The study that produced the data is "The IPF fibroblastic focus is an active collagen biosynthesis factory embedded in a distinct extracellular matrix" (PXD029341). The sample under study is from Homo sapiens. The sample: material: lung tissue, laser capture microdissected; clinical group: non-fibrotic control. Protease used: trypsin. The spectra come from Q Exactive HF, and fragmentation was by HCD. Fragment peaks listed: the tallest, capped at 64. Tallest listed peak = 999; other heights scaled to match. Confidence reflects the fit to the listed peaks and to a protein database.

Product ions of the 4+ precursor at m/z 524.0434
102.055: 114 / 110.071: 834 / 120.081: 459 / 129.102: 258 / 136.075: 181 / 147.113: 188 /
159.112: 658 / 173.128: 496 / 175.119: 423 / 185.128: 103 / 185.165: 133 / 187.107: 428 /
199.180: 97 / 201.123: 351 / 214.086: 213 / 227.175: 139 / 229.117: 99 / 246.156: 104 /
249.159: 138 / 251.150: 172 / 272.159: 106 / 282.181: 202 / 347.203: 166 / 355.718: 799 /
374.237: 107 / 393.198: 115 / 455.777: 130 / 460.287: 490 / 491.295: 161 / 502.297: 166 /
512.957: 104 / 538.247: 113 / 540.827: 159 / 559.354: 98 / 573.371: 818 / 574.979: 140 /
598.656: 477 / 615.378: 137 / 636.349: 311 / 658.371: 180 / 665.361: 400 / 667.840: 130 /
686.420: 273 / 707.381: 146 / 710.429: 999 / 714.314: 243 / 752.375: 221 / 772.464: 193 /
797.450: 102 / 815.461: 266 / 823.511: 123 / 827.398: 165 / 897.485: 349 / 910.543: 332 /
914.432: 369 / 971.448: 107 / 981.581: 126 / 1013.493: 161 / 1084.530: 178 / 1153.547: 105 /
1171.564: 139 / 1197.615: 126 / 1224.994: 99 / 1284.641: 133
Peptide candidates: {"VSLAADRGGADVASIHLLTAR": "99%"}
Modifications: none
Chemical formula: C89H153N29O29
Error: +2.7 ppm
Matched intensity: 66%
Bond coverage: 15 of 20
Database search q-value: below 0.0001
Source protein: Thyroglobulin (TG, P01266)
Residues: 2380-2400
Species: Homo sapiens
Precursor neutral mass: 2092.144 Da
Assignments: [(710.429, "y6"), (110.071, "imm(H)"), (573.371, "y5"), (355.718, "y6++"), (159.112, "a2"), (173.128, "internal SL-CO"), (460.287, "y4"), (598.656, "y18+++"), (187.107, "b2"), (175.119, "y1"), (665.361, "y20+++"), (201.123, "internal SL"), (897.485, "y18++"), (910.543, "y8"), (636.349, "y19+++"), (752.375, "b16-NH3++"), (282.181, "b3-H2O"), (251.150, "internal IH"), (347.203, "y3"), (1013.493, "b11"), (491.295, "y9++"), (540.827, "y10++"), (574.979, "y17+++"), (227.175, "internal LL"), (455.777, "y8++"), (981.581, "y9"), (823.511, "y7"), (272.159, "internal SLA"), (246.156, "y2"), (512.957, "y15+++"), (185.128, "internal LA"), (199.180, "internal LL-CO")]